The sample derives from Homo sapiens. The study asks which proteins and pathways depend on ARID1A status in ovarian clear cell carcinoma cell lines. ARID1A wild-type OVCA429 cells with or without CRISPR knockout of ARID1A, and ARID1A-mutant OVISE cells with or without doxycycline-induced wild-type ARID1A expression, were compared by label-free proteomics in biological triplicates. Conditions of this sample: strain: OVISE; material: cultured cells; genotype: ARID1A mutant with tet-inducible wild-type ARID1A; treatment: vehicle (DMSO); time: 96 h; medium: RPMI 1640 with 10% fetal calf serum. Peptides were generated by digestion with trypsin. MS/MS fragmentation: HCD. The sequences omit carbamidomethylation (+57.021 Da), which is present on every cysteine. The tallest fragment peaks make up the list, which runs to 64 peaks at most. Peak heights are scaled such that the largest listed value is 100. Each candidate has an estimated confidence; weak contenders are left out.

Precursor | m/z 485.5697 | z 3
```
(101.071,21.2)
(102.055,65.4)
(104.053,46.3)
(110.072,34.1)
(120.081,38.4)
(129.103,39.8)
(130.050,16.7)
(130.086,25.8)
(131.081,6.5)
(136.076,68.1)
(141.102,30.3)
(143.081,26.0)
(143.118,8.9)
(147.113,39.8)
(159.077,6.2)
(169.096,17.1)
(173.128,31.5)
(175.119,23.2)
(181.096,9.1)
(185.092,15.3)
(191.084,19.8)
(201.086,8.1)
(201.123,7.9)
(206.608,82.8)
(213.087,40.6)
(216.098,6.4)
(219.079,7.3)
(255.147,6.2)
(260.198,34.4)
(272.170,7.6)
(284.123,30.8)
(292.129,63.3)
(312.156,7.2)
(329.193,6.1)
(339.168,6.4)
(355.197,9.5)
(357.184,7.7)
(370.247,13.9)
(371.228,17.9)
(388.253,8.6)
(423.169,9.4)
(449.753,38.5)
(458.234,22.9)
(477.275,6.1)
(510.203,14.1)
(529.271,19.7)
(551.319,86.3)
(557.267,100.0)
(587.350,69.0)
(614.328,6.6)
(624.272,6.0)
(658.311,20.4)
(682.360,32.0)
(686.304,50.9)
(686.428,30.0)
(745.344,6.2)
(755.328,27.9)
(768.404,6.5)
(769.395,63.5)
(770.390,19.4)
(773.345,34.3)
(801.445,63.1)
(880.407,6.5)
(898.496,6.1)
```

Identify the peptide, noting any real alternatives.
[Acetyl]-SRAEAESMYQIK (0.99)

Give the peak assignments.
{"101.071": "immonium Q", "102.055": "a1", "104.053": "immonium M", "129.103": "y1-H2O", "130.050": "b1", "130.086": "y1-NH3", "136.076": "immonium Y", "147.113": "y1", "191.084": "int(SM-CO)", "201.086": "int(AE)", "219.079": "int(SM)", "260.198": "y2", "292.129": "int(YQ)", "329.193": "a3", "357.184": "b3", "370.247": "y3-H2O", "371.228": "y3-NH3", "388.253": "y3", "423.169": "int(MYQ)", "510.203": "int(SMYQ)", "529.271": "a5", "551.319": "y4", "557.267": "b5", "658.311": "a6", "682.360": "y5", "686.304": "b6", "745.344": "a7", "755.328": "b7-H2O", "769.395": "y6", "773.345": "b7", "880.407": "y7-H2O"}